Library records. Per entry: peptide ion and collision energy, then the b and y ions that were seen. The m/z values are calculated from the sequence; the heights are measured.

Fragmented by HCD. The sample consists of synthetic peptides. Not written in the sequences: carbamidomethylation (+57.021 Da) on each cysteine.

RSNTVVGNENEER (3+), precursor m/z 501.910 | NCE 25
175.119 (12.0) [y1]
279.653 (27.1) [b5++]
304.162 (9.0) [y2]
329.188 (21.5) [b6++]
424.181 (7.2) [y7++]
433.204 (10.4) [y3]
459.231 (88.5) [b4]
473.715 (14.0) [y8++]
547.247 (47.1) [y4]
558.299 (100.0) [b5]
657.368 (37.6) [b6]
676.290 (22.0) [y5]
714.389 (14.4) [b7]
790.333 (19.0) [y6]
828.432 (7.2) [b8]
847.354 (93.6) [y7]
946.422 (55.9) [y8]

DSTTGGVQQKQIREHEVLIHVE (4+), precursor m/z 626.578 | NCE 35
148.060 (97.2) [y1]
203.066 (79.3) [b2]
247.129 (97.5) [y2]
304.114 (3.8) [b3]
305.682 (1.6) [y5++]
384.188 (100.0) [y3]
488.267 (4.7) [y8++]
497.272 (23.5) [y4]
543.974 (3.5) [y13+++]
586.660 (3.6) [y14+++]
610.356 (11.4) [y5]
629.346 (4.9) [y15+++]
630.838 (7.1) [y10++]
662.369 (5.3) [y16+++]
681.376 (21.3) [y17+++]
687.380 (12.6) [y11++]
700.383 (74.5) [y18+++]
709.424 (7.4) [y6]
734.066 (61.8) [y19+++]
751.410 (14.8) [y12++]
767.749 (21.3) [y20+++]
815.457 (13.8) [y13++]
838.467 (7.3) [y7]
879.487 (10.8) [y14++]
943.516 (10.4) [y15++]
1050.071 (5.8) [y18++]

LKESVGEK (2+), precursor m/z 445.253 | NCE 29
147.113 (47.0) [y1]
333.177 (13.9) [y3]
388.711 (43.6) [y7++]
519.277 (14.9) [y5]
648.320 (100.0) [y6]
776.415 (15.1) [y7]

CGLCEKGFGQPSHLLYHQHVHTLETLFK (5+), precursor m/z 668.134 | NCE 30
147.113 (100.0) [y1]
218.059 (69.2) [b2]
294.181 (70.2) [y2]
331.143 (69.3) [b3]
407.265 (7.6) [y3]
494.777 (24.8) [y8++]
508.313 (27.3) [y4]
612.840 (12.7) [y10++]
637.356 (12.7) [y5]
734.060 (31.0) [y18+++]
745.399 (29.2) [y12++]
750.440 (15.3) [y6]
826.931 (29.0) [y13++]
851.487 (34.5) [y7]
883.473 (28.8) [y14++]
924.432 (15.0) [b16++]
940.015 (26.9) [y15++]
988.546 (66.9) [y8]
1087.615 (14.6) [y9]
1100.587 (14.6) [y18++]
1224.674 (11.2) [y10]

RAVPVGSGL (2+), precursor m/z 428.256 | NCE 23
132.102 (35.6) [y1]
189.123 (83.7) [y2]
212.637 (5.1) [b4++]
228.146 (1.7) [b2]
262.171 (5.4) [b5++]
276.155 (19.2) [y3]
290.682 (9.4) [b6++]
327.214 (60.3) [b3]
333.177 (17.3) [y4]
334.198 (7.0) [b7++]
362.709 (5.7) [b8++]
424.267 (2.4) [b4]
432.245 (1.9) [y5]
523.335 (71.7) [b5]
529.298 (36.3) [y6]
580.357 (49.7) [b6]
667.389 (100.0) [b7]
724.410 (94.6) [b8]

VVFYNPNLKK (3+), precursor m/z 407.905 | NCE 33
147.113 (32.6) [y1]
199.144 (29.2) [b2]
275.208 (22.9) [y2]
300.197 (8.1) [y5++]
346.213 (5.3) [b3]
357.219 (4.0) [y6++]
388.292 (13.4) [y3]
502.335 (11.9) [y4]
512.285 (9.4) [y8++]
599.388 (100.0) [y5]
713.430 (61.1) [y6]
876.494 (35.8) [y7]
1023.562 (5.3) [y8]

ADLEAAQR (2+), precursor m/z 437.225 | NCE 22
175.119 (11.2) [y1]
187.071 (22.7) [b2]
300.155 (25.8) [b3]
303.178 (3.1) [y2]
344.193 (24.7) [y6++]
374.215 (21.4) [y3]
401.706 (17.5) [y7++]
429.198 (16.1) [b4]
445.252 (97.3) [y4]
500.235 (4.2) [b5]
574.294 (100.0) [y5]
687.378 (30.2) [y6]
802.405 (15.5) [y7]

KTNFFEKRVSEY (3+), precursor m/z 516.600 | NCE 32
182.081 (59.7) [y1]
230.150 (2.4) [b2]
311.124 (1.7) [y2]
327.166 (7.5) [y5++]
344.193 (4.0) [b3]
391.214 (6.8) [y6++]
398.156 (2.4) [y3]
455.735 (2.3) [y7++]
491.261 (12.4) [b4]
526.288 (6.2) [b8++]
529.269 (11.2) [y8++]
575.822 (2.3) [b9++]
602.803 (23.3) [y9++]
619.338 (7.9) [b10++]
638.330 (5.0) [b5]
653.325 (19.3) [y5]
659.825 (31.0) [y10++]
683.859 (35.2) [b11++]
710.349 (100.0) [y11++]
767.372 (3.5) [b6]
781.420 (29.8) [y6]
895.467 (2.2) [b7]
910.463 (26.9) [y7]
1057.531 (20.5) [y8]
1204.600 (6.3) [y9]

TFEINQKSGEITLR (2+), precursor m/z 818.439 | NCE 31
175.119 (21.9) [y1]
249.123 (69.3) [b2]
288.203 (6.7) [y2]
378.166 (100.0) [b3]
389.251 (16.7) [y3]
452.267 (2.8) [y8++]
491.250 (13.2) [b4]
502.335 (18.7) [y4]
516.296 (2.9) [y9++]
573.317 (25.0) [y10++]
605.293 (7.2) [b5]
624.317 (0.9) [b11++]
629.859 (31.1) [y11++]
631.377 (4.3) [y5]
674.841 (0.5) [b12++]
688.399 (33.6) [y6]
694.381 (31.0) [y12++]
733.352 (7.2) [b6]
767.915 (9.6) [y13++]
775.431 (94.1) [y7]
861.446 (1.9) [b7]
903.526 (53.0) [y8]
948.479 (4.1) [b8]
1005.500 (0.5) [b9]
1031.584 (26.9) [y9]
1134.543 (2.4) [b10]
1145.627 (57.7) [y10]
1247.627 (1.3) [b11]
1258.711 (14.1) [y11]
1387.754 (11.4) [y12]
1461.758 (0.6) [b13]

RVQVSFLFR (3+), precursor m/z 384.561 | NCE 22
175.119 (8.1) [y1]
192.621 (6.2) [b3++]
218.139 (2.4) [y3++]
256.177 (6.9) [b2]
285.672 (21.9) [b5++]
291.674 (4.9) [y4++]
322.187 (24.6) [y2]
384.235 (100.0) [b3]
435.271 (39.1) [y3]
483.304 (34.7) [b4]
570.336 (17.8) [b5]
582.340 (50.8) [y4]
669.372 (29.3) [y5]
717.404 (8.3) [b6]
768.440 (2.8) [y6]

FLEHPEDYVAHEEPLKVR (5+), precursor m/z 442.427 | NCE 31
175.119 (34.9) [y1]
201.645 (3.6) [y3++]
261.160 (11.2) [b2]
264.134 (3.2) [b4++]
274.187 (44.7) [y2]
306.713 (44.8) [y5++]
336.526 (21.5) [y8+++]
360.205 (20.2) [y9+++]
371.235 (2.1) [y6++]
390.202 (1.0) [b3]
393.228 (6.1) [y10+++]
402.282 (71.3) [y3]
434.695 (2.7) [b7++]
435.756 (7.7) [y7++]
447.582 (7.9) [y11+++]
485.925 (2.3) [y12+++]
504.285 (100.0) [y8++]
515.366 (19.1) [y4]
527.261 (5.0) [b4]
532.904 (2.0) [b13+++]
539.804 (83.7) [y9++]
561.290 (79.7) [y14+++]
589.338 (22.3) [y10++]
606.976 (9.2) [y15+++]
612.419 (65.2) [y5]
670.870 (13.2) [y11++]
728.383 (26.5) [y12++]
734.331 (1.1) [b12++]
741.462 (32.1) [y6]
792.904 (26.3) [y13++]
798.852 (3.8) [b13++]
841.431 (12.5) [y14++]
868.384 (5.1) [b7]
870.504 (42.7) [y7]
1007.563 (7.2) [y8]
1031.447 (2.8) [b8]
1078.600 (7.8) [y9]
1177.669 (0.8) [y10]
1201.552 (1.1) [b10]

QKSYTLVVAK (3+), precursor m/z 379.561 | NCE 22
147.113 (19.0) [y1]
159.113 (2.8) [y3++]
208.647 (14.7) [y4++]
218.150 (36.4) [y2]
265.189 (8.3) [y5++]
304.656 (5.5) [b5++]
317.218 (68.7) [y3]
361.198 (6.4) [b6++]
410.732 (1.1) [b7++]
416.287 (100.0) [y4]
504.808 (1.5) [y9++]
507.256 (2.7) [b4]
529.371 (39.4) [y5]
608.304 (14.3) [b5]
630.419 (7.9) [y6]
721.388 (12.4) [b6]
793.482 (2.3) [y7]
820.456 (2.9) [b7]
880.514 (4.6) [y8]

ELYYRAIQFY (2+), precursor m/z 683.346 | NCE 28
182.081 (41.1) [y1]
243.134 (19.2) [b2]
329.150 (76.4) [y2]
406.197 (3.5) [b3]
457.208 (8.7) [y3]
519.274 (5.5) [b8++]
562.282 (1.0) [y8++]
570.292 (2.1) [y4]
592.809 (3.3) [b9++]
725.362 (6.8) [b5]
796.399 (10.0) [b6]
797.430 (11.7) [y6]
909.483 (41.9) [b7]
960.494 (23.4) [y7]
1037.542 (100.0) [b8]
1123.557 (48.3) [y8]
1184.610 (15.0) [b9]
1236.641 (1.0) [y9]